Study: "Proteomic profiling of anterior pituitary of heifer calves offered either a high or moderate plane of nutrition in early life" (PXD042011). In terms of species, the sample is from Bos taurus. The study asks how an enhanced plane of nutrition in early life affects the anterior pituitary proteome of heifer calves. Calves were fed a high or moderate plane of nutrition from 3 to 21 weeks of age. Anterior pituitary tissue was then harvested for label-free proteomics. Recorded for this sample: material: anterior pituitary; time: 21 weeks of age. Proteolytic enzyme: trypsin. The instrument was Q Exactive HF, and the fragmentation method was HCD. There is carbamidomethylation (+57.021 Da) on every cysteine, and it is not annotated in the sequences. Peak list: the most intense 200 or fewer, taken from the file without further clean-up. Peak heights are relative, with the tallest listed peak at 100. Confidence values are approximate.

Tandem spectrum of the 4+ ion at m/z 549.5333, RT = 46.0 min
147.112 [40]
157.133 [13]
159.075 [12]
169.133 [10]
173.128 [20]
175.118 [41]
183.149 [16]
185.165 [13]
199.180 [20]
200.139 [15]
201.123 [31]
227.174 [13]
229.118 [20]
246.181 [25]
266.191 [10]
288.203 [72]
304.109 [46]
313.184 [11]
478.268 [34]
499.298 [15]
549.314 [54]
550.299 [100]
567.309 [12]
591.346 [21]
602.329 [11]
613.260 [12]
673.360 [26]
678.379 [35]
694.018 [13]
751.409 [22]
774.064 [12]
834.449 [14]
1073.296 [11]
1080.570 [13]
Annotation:
y1 147.112
y2 246.181
y4 478.268
b5 499.298
y5 591.346
y6 678.379
b8 834.449
Suggested sequence: GRVSVPTHPEDVGDASLTMVK 90%
Molecular formula: C93H155N27O32S; Theoretical neutral mass: 2194.1052 Da; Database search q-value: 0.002; From protein: Versican core protein (VCAN, P81282); Protein's organism: Bos taurus; Precursor neutral mass: 2194.104 Da; Order taken from the database: G1-V5, P6-H8, P9-A15, T18-M19